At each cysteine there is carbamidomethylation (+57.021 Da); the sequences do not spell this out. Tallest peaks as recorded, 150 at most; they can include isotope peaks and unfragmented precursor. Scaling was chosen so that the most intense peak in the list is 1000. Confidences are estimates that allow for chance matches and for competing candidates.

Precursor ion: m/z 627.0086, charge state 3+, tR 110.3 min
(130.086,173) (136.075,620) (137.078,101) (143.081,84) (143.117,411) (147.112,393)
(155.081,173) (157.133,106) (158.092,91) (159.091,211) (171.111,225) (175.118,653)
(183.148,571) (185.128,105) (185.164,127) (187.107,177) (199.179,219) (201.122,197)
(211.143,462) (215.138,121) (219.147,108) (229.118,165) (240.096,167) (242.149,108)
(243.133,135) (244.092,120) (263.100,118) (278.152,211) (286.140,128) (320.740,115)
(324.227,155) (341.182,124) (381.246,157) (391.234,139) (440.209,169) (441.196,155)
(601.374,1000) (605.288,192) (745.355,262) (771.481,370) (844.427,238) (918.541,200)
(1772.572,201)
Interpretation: QLTDFVEQFGLPIIMK, 99%
PTMs: none; Intensity explained: 34%; Backbone bonds with an ion: 8 of 15; Protein match: Pyruvate carboxylase (PANT1444_LOCUS3709, A0A7S0HFK9); Protein positions: 178-193; Organism: Phaeocystis antarctica; Neutral mass: 1878.004 Da; Order not shown by the fragments: Q1-L2, T3-F5, V6-Q8, G10-L11, P12-I13
Assignments: 130.086 y1-17, 147.112 y1, 242.149 b2, 278.152 y2, 324.227 int. LPI, 381.246 int. GLPI, 391.234 y3, 440.209 b4-18, 441.196 b4-17, 601.374 y5, 605.288 b5, 771.481 y7, 918.541 y8

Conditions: Origin (species): Phaeocystis antarctica. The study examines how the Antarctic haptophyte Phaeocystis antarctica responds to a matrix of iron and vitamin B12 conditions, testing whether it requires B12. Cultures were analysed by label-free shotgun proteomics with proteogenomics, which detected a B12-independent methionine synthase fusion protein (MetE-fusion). Cleaved with trypsin. Instrument used: Q Exactive.